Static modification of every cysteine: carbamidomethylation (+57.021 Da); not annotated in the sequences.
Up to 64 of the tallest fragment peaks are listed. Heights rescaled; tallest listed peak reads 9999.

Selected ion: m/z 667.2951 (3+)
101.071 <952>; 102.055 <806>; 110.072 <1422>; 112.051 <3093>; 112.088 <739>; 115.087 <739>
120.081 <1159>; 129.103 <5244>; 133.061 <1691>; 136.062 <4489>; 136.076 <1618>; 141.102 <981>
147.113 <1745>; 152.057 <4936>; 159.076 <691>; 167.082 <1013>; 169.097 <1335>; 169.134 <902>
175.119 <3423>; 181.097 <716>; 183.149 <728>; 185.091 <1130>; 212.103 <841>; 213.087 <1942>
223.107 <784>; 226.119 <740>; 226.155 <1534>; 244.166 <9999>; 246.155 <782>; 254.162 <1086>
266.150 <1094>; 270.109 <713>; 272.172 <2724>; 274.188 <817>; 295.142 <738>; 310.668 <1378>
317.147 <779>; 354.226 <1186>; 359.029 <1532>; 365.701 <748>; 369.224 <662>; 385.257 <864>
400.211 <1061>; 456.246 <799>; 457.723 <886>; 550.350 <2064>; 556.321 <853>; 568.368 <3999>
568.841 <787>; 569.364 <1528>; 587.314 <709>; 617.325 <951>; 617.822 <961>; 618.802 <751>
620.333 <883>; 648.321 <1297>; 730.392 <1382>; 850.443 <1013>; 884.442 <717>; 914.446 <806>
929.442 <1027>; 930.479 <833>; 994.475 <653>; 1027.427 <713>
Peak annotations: 175.119 (y(1)); 272.172 (y(2)); 385.257 (y(3)); 730.392 (y(6)); 365.701 (y(6)^2); 648.321 (b(5)); 254.162 (y(2)-H2O); 400.211 (y(7)-H3PO4^2); 914.446 (y(8)-H3PO4); 457.723 (y(8)-H3PO4^2); 354.226 (b(3)-H3PO4); 550.350 (b(5)-H3PO4); 620.333 (a(5)); 112.088 (imm(R-NH3))
Best match: KRS(ph)PVPDGADS(ph)PTM(ox)LPR (0.99)
Chemical formula: C77H132N24O32P2S; Calculated monoisotopic mass: 1998.8635 Da; Matched intensity: 20%; Backbone bonds with an ion: 5 of 16; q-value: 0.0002; From protein: Zn(2)-C6 fungal-type domain-containing protein (NCU04663, Q7S3B2); Protein positions: 594-610; Taxon: Neurospora crassa; Precursor neutral mass: 1998.863 Da

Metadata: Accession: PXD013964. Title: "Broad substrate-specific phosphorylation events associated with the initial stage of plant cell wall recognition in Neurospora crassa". The sample analysed here came from Neurospora crassa. Sample conditions: strain: FGSC 2489; genotype: wild type; medium: Vogel's salts, pre-grown on 2% sucrose; treatment: D-glucose; dose: 2 mM; time: 2 minute; extract: IMAC phosphopeptide enrichment. Protein cleavage by trypsin. Measured on Q Exactive.